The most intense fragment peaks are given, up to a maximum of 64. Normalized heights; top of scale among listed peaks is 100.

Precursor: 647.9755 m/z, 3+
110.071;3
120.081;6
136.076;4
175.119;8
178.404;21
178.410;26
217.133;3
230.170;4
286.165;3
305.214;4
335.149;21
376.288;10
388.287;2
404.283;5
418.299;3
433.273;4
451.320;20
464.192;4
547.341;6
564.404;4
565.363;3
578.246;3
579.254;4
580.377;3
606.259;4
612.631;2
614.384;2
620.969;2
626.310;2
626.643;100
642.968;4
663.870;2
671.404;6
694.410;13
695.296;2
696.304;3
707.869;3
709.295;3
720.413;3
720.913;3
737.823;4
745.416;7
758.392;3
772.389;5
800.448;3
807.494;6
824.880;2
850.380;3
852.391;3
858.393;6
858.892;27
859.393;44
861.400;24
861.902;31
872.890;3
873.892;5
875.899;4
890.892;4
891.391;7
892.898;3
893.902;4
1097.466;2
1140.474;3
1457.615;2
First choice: (tmtpro)-VM(ox)FSPFGQIEEC(cam)R, carrying a sodium ion in place of a proton (+21.982 Da) at an undetermined site, probability 0.40
Measured neutral mass: 1940.905 Da
Explained peaks: immonium F = 120.081 | y(1) = 175.119 | whole tag = 305.214 | y(2) = 335.149 | a(1) = 376.288 | b(1) = 404.283 | y(3) = 464.192 | y(9)^2 = 579.254 | parent-CH4SO^3 = 626.643 | y(11)^2 = 696.304 | y(9)-NH3 = 1140.474

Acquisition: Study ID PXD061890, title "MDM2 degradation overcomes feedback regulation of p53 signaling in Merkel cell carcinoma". The specimen is from Homo sapiens. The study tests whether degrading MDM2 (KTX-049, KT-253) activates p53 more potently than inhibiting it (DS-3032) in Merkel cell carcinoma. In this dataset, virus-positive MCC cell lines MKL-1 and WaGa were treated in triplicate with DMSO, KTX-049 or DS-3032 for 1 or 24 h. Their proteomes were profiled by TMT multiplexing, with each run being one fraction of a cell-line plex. For digestion, trypsin was used. Peptides were fragmented with HCD and the spectra were recorded on Orbitrap Fusion Lumos.